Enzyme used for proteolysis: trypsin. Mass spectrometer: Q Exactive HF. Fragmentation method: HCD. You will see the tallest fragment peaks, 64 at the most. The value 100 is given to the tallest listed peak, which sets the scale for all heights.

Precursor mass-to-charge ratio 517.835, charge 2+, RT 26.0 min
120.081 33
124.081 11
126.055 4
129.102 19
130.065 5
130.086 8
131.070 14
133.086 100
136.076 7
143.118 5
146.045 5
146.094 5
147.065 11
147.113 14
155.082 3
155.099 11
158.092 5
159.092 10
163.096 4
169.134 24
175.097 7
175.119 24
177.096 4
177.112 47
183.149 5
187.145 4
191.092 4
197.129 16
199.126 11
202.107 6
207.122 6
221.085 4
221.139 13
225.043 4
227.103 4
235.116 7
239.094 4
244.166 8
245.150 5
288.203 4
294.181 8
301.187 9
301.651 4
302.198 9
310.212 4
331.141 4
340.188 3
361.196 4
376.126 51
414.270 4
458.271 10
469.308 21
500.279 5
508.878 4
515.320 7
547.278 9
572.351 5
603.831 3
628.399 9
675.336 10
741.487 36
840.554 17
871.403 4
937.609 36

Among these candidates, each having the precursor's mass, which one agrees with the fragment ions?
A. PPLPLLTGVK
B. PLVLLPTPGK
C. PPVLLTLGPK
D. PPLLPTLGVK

C (PPVLLTLGPK). The counts of b and y ions that match are 4 for A, 5 for B, 11 for C and 4 for D.

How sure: near certain
Fragment ions:
ion	m/z
y1 +K	147.113
y2 +P	244.166
y3 +G	301.187
y4 +L	414.270
y5 +T	515.320
y6 +L	628.399
y7 +L	741.487
y8 +V	840.554
y9 +P	937.609
y9^2+	469.308
b3 +PPV	294.181
y1-H2O	129.102
y1-NH3	130.086
int(PVL)	310.212